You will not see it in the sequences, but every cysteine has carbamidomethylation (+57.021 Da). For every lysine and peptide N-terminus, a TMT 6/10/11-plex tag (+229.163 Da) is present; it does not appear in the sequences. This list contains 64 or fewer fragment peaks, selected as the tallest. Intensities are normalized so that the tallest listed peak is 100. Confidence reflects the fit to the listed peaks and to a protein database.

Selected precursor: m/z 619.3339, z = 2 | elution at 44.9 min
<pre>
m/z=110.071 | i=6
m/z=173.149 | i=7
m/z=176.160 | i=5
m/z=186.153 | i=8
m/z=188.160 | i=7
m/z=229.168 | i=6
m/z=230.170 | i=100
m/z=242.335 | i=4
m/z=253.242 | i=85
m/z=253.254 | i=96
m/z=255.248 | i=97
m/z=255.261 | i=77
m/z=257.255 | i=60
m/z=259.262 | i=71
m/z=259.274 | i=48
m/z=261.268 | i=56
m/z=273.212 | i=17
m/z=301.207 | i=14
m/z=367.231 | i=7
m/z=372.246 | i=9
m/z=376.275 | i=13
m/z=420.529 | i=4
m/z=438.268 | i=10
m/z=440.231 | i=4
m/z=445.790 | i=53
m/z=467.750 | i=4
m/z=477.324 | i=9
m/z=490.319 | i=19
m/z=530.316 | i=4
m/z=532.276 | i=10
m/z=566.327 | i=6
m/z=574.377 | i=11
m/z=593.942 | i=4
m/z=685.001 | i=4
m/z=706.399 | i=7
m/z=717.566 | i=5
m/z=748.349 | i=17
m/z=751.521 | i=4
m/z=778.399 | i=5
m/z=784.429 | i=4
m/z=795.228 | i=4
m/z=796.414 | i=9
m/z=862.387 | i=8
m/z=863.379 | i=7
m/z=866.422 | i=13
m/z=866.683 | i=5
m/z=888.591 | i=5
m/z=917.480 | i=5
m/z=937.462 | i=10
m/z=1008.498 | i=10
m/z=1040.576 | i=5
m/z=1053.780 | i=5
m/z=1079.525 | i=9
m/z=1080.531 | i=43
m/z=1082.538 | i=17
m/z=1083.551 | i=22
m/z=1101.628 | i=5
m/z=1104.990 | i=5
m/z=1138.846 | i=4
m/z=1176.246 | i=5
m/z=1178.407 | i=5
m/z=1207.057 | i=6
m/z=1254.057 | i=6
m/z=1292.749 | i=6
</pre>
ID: AACTDNK (strong, 90%)
Chemical formula: C45[13C]8H90N12[15N]2O17S
Intensity explained: 20%
Cleavages seen: 5 of 6
Residues whose order the peaks leave open: T4-D5
What each peak is:
<pre>
m/z=110.071 | i=6 | label=none
m/z=173.149 | i=7 | label=none
m/z=176.160 | i=5 | label=none
m/z=186.153 | i=8 | label=none
m/z=188.160 | i=7 | label=none
m/z=229.168 | i=6 | label=none
m/z=230.170 | i=100 | label=cleaved tag
m/z=242.335 | i=4 | label=none
m/z=253.242 | i=85 | label=none
m/z=253.254 | i=96 | label=none
m/z=255.248 | i=97 | label=none
m/z=255.261 | i=77 | label=none
m/z=257.255 | i=60 | label=none
m/z=259.262 | i=71 | label=none
m/z=259.274 | i=48 | label=none
m/z=261.268 | i=56 | label=none
m/z=273.212 | i=17 | label=a1
m/z=301.207 | i=14 | label=b1
m/z=367.231 | i=7 | label=none
m/z=372.246 | i=9 | label=b2
m/z=376.275 | i=13 | label=y1
m/z=420.529 | i=4 | label=none
m/z=438.268 | i=10 | label=none
m/z=440.231 | i=4 | label=none
m/z=445.790 | i=53 | label=none
m/z=467.750 | i=4 | label=none
m/z=477.324 | i=9 | label=none
m/z=490.319 | i=19 | label=y2
m/z=530.316 | i=4 | label=none
m/z=532.276 | i=10 | label=b3
m/z=566.327 | i=6 | label=none
m/z=574.377 | i=11 | label=none
m/z=593.942 | i=4 | label=none
m/z=685.001 | i=4 | label=none
m/z=706.399 | i=7 | label=y4
m/z=717.566 | i=5 | label=none
m/z=748.349 | i=17 | label=b5
m/z=751.521 | i=4 | label=none
m/z=778.399 | i=5 | label=none
m/z=784.429 | i=4 | label=none
m/z=795.228 | i=4 | label=none
m/z=796.414 | i=9 | label=none
m/z=862.387 | i=8 | label=b6
m/z=863.379 | i=7 | label=none
m/z=866.422 | i=13 | label=y5
m/z=866.683 | i=5 | label=none
m/z=888.591 | i=5 | label=none
m/z=917.480 | i=5 | label=none
m/z=937.462 | i=10 | label=y6
m/z=1008.498 | i=10 | label=none
m/z=1040.576 | i=5 | label=none
m/z=1053.780 | i=5 | label=none
m/z=1079.525 | i=9 | label=none
m/z=1080.531 | i=43 | label=none
m/z=1082.538 | i=17 | label=none
m/z=1083.551 | i=22 | label=none
m/z=1101.628 | i=5 | label=none
m/z=1104.990 | i=5 | label=none
m/z=1138.846 | i=4 | label=none
m/z=1176.246 | i=5 | label=none
m/z=1178.407 | i=5 | label=none
m/z=1207.057 | i=6 | label=none
m/z=1254.057 | i=6 | label=none
m/z=1292.749 | i=6 | label=none
</pre>

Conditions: The sample material stems from Mytilus galloprovincialis. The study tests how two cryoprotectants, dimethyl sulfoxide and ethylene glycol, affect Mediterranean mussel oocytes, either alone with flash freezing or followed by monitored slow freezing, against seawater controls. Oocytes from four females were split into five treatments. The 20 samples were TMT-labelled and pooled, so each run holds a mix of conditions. Recorded for this sample: material: oocytes; multiplexed conditions: seawater control, DMSO 1.5 M, ethylene glycol 1.5 M, each cryoprotectant with flash freezing or monitored slow freezing; fraction: 3. Protease for the digest: trypsin. The measurements were made on LTQ Orbitrap Elite.